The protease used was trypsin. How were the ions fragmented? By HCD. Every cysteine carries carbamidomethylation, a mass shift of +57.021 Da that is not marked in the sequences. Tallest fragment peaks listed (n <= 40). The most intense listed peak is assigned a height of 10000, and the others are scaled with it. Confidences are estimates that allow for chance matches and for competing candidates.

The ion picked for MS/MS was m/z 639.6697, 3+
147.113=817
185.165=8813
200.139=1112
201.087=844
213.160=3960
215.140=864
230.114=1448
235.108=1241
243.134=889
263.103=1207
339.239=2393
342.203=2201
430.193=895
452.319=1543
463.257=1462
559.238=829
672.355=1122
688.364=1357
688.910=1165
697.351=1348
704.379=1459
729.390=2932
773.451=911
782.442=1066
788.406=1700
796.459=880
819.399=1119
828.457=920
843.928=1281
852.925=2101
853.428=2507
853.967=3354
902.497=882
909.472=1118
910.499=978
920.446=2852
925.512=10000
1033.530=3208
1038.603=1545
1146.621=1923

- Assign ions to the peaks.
  147.11 -> y1 +K; 704.38 -> y5; 819.40 -> y6 +D; 920.45 -> y7 +T; 1033.53 -> y8 +L; 1146.62 -> y9 +I; 688.36 -> y11 2+ +TQ; 788.41 -> y13 2+ +AE; 852.93 -> y14 2+ +E; 909.47 -> y15 2+ +L; 213.16 -> b2 +VL; 342.20 -> b3 +E; 843.93 -> y14-H2O 2+; 185.17 -> a2; 201.09 -> internal EA; 215.14 -> internal LT; 230.11 -> internal TQ; 243.13 -> internal LE; 430.19 -> internal AETQ; 853.43 -> y14 2+ 13C

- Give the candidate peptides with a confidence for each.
  1) VLEAETQILTDWQDKK, 99%